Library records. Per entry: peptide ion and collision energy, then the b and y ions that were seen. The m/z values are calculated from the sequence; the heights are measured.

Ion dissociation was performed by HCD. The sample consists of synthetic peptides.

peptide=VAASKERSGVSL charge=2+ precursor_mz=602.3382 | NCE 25
171.113	30	b2
219.134	20	y2
242.150	14	b3
329.182	11	b4
438.251	4	y8++
457.277	6	b5
462.256	3	y5
481.767	24	y9++
493.275	54	b10++
517.285	100	y10++
536.791	39	b11++
552.804	64	y11++
586.320	6	b6
618.357	14	y6
742.421	5	b7
747.400	30	y7
875.495	20	y8
886.474	6	b9
962.527	24	y9
985.543	15	b10
1033.564	32	y10

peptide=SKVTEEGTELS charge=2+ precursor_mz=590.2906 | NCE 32
106.050	28	y1
216.134	24	b2
219.134	41	y2
315.203	13	b3
348.177	1	y3
416.250	10	b4
416.706	1	b8++
449.224	2	y4
481.227	2	b9++
506.246	4	y5
537.769	8	b10++
545.293	15	b5
635.288	3	y6
674.336	15	b6
731.357	14	b7
832.405	23	b8
961.447	100	b9
1074.531	6	b10

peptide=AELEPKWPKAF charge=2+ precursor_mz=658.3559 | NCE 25
166.086	19	y1
201.087	57	b2
237.123	20	y2
314.171	49	b3
365.218	6	y3
437.253	21	y7++
443.214	40	b4
462.271	37	y4
501.774	6	y8++
540.298	11	b9++
558.316	46	y9++
575.816	60	b10++
622.837	8	y10++
648.350	13	y5
668.361	5	b6
776.445	3	y6
854.441	30	b7
873.498	100	y7
1002.541	16	y8
1079.588	10	b9
1115.625	12	y9